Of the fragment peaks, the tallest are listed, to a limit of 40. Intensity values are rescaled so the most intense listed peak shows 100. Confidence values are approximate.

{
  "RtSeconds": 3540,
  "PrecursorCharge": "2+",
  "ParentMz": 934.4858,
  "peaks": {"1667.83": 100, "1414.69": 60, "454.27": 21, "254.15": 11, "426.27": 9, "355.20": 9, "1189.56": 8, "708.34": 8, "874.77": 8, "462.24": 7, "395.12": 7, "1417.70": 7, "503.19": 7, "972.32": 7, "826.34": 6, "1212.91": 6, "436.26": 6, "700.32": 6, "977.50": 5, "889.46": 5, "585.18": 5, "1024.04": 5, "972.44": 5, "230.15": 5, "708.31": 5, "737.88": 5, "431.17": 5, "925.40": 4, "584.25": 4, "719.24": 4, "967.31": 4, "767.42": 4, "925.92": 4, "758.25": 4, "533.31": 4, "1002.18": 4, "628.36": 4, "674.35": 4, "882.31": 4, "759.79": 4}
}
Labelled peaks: 977.50 = y8 | 1189.56 = y10 | 1414.69 = y12 | 1667.83 = y15 | 355.20 = b4 | 454.27 = b5 | 436.26 = b5-H2O | 533.31 = b6-H2O | 426.27 = a5
Hits: {"TVPGVPQPDTWTEVVDK": "90%"}
Formula: C84H130N20O28
Theoretical neutral mass: 1866.9363 Da
Intensity explained: 57%
Bond coverage: 5 of 16
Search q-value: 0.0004
Protein match: WW domain-containing protein (CHLRE_09g408700v5, A0A2K3DFH5)
Residues: 101-117
Organism: Chlamydomonas reinhardtii
Stretches of unproven order: T1-V2, P3-G4, P6-Q7, P8-D9, T10-K17

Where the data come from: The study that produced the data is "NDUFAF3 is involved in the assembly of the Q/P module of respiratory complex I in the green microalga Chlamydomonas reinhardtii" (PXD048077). Sample species: Chlamydomonas reinhardtii. The study asks how mitochondrial complex I, including the ferredoxin bridge and carbonic anhydrase domain, is assembled in Chlamydomonas reinhardtii, focusing on the assembly factor NDUFAF3. Mitochondria from a strain with C-terminally 3xFLAG-tagged NDUFAF3 were used for anti-FLAG immunoprecipitations, compared with wild-type mitochondria. Protein G immunoprecipitations with or without TYKY antibodies were also run, and interacting proteins were identified by mass spectrometry. Sample details: material: purified mitochondria; extract: immunoprecipitation eluate. Peptides were generated by digestion with trypsin. Measured on Q Exactive.